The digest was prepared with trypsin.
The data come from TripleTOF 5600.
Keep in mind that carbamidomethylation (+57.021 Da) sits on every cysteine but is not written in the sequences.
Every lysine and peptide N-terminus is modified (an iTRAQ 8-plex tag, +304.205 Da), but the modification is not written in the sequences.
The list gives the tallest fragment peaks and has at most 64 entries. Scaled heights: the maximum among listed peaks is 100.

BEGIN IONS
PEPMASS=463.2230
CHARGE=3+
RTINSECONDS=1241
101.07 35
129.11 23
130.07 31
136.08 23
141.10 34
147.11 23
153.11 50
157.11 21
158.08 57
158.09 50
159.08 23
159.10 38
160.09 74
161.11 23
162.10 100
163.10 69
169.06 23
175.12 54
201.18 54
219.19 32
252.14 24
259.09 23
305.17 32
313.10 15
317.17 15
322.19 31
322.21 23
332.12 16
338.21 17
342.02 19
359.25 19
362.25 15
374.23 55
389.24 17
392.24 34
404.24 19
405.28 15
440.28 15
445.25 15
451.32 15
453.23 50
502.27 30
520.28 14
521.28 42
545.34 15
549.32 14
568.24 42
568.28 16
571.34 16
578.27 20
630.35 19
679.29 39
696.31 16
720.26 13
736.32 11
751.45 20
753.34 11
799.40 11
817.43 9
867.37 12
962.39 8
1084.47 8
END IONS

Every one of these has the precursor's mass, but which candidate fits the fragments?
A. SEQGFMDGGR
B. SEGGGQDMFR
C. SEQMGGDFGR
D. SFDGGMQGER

B fits best. Tally of matched b and y ions: 4 for A, 9 for B, 4 for C and 2 for D.

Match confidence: 0.99
Marked peaks: 157.11 is y1-H2O | 158.09 is y1-NH3 | 175.12 is y1 | 322.19 is y2 | 392.24 is b1 | 453.23 is y3 | 521.28 is b2 | 568.24 is y4 | 679.29 is y5-NH3 | 696.31 is y5 | 736.32 is y6-NH3 | 753.34 is y6 | 867.37 is y8